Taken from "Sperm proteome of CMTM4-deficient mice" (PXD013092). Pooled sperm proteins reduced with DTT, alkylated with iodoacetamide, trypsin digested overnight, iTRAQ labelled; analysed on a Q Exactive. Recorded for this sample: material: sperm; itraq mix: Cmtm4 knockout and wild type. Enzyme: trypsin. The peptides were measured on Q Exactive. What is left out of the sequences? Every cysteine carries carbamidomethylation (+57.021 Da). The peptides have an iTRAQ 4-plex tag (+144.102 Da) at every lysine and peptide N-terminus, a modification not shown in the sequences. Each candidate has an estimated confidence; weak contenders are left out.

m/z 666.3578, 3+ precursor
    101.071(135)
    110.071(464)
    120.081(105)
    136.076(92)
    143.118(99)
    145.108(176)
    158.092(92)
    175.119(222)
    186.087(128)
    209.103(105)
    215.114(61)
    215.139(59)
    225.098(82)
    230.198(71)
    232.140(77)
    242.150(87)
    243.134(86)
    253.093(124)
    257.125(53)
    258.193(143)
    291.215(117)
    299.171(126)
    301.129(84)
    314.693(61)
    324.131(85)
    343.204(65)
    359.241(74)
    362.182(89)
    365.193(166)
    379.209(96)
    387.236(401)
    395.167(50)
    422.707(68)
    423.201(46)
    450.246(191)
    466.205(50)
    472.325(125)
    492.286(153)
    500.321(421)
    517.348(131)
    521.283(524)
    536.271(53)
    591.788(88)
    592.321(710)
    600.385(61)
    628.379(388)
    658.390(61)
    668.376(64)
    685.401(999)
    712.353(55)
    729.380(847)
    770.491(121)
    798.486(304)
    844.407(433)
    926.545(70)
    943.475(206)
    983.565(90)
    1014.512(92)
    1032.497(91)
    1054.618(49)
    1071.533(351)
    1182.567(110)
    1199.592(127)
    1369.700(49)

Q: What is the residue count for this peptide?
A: It contains 18 residues.

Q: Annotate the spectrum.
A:
m/z 175.119: y1 +R
m/z 232.140: y2 +G
m/z 379.209: y3 +F
m/z 450.246: y4 +A
m/z 521.283: y5 +A
m/z 592.321: y6 +A
m/z 729.380: y7 +H
m/z 365.193: y7 2+
m/z 844.407: y8 +D
m/z 422.707: y8 2+
m/z 943.475: y9 +V
m/z 1014.512: y10 +A
m/z 1071.533: y11 +G
m/z 536.271: y11 2+
m/z 1199.592: y12 +Q
m/z 1369.700: y14 +GI
m/z 258.193: b1 +L
m/z 387.236: b2 +E
m/z 500.321: b3 +L
m/z 628.379: b4 +Q
m/z 685.401: b5 +G
m/z 798.486: b6 +I
m/z 926.545: b7 +Q
m/z 983.565: b8 +G
m/z 158.092: y1-NH3
m/z 215.114: y2-NH3
m/z 362.182: y3-NH3
m/z 712.353: y7-NH3
m/z 1182.567: y12-NH3
m/z 591.788: y12-NH3 2+
m/z 668.376: b5-NH3
m/z 230.198: a1
m/z 359.241: a2
m/z 472.325: a3
m/z 600.385: a4
m/z 770.491: a6
m/z 186.087: QG internal
m/z 209.103: HA internal
m/z 215.139: EL-CO internal
m/z 225.098: DH-CO internal
m/z 242.150: LQ internal
m/z 243.134: EL internal
m/z 253.093: DH internal
m/z 257.125: QGA internal
m/z 299.171: LQG internal
m/z 324.131: DHA internal
m/z 395.167: DHAA internal
m/z 423.201: AVDH internal
m/z 101.071: imm. Q
m/z 110.071: imm. H
m/z 120.081: imm. F
m/z 145.108: whole tag

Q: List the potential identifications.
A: LELQGIQGAVDHAAAFGR, probability 99%